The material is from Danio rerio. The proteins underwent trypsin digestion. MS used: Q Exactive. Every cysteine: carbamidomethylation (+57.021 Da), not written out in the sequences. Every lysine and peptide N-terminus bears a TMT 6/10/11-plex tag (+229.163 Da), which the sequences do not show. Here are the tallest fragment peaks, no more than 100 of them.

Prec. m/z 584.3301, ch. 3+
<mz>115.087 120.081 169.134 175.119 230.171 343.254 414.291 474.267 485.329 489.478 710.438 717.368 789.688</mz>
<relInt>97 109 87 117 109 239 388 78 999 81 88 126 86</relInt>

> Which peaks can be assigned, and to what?
175.119  y1
474.267  y4
717.368  y6
343.254  b1
414.291  b2
485.329  b3
710.438  b5
230.171  whole tag

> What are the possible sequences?
LAAPQPVQGWEGIR
Confidence: 0.99